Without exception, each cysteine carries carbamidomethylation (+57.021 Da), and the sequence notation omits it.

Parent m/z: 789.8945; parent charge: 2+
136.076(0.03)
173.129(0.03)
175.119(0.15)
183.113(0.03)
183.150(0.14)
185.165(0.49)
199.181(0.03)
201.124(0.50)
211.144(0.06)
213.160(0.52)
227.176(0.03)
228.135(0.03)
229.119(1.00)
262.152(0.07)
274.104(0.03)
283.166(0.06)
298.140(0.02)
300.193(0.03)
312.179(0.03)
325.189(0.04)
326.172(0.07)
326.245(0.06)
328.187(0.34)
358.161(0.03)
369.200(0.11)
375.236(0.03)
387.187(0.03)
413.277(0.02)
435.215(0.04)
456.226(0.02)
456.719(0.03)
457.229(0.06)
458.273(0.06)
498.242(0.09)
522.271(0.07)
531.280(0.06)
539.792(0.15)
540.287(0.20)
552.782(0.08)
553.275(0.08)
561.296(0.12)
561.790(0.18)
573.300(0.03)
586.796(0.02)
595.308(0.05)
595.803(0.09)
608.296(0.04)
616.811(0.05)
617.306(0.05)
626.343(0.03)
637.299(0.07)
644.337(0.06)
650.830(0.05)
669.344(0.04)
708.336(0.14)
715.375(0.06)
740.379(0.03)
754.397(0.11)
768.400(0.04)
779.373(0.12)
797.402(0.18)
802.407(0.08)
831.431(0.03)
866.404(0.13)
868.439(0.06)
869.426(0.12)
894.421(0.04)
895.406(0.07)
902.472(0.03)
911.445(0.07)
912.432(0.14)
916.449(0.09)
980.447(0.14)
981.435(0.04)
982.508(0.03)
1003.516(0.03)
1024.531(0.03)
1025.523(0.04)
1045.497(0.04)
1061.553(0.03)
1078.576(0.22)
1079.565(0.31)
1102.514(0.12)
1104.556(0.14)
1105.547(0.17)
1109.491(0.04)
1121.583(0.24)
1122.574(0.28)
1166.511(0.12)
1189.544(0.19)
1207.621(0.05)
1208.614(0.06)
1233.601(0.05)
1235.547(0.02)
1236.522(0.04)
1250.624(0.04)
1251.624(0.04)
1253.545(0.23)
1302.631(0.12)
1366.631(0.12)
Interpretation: VILSGENSAADM[Oxidation]ISR [99%]
Modifications: oxidation on M12 | Chemical formula: C64H111N19O25S | Error: +1.6 ppm | Bonds covered: 13 of 14 | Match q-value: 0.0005 | Measured neutral mass: 1577.774 Da
Ions assigned: b2 = 213.160, a2 = 185.165, y12 = 1253.545, y12-CH4SO = 1189.544, y1 = 175.119, y6 = 708.336, y9 = 980.447, y8 = 866.404, y11-CH4SO = 1102.514, y11 = 1166.511, y7 = 779.373, y13 = 1366.631, y13-CH4SO = 1302.631, y9-CH4SO = 916.449, y8-CH4SO = 802.407, y2 = 262.152, y4 = 522.271, y5 = 637.299, y6-CH4SO = 644.337, b3 = 326.245, y7-CH4SO = 715.375, y4-CH4SO = 458.273, y10 = 1109.491, y12-NH3 = 1236.522, y10-CH4SO = 1045.497, int. LSGE = 387.187, y3 = 375.236, int. SGE = 274.104, y5-CH4SO = 573.300, b4 = 413.277

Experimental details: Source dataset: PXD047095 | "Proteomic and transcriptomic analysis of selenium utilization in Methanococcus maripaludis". Sample from Methanococcus maripaludis. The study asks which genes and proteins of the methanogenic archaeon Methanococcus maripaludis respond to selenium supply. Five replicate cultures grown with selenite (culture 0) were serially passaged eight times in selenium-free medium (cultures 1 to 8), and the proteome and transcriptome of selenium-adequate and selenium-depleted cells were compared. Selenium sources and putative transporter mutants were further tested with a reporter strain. The peptides come from proteins digested with trypsin. MS/MS on Q Exactive, fragmentation by HCD.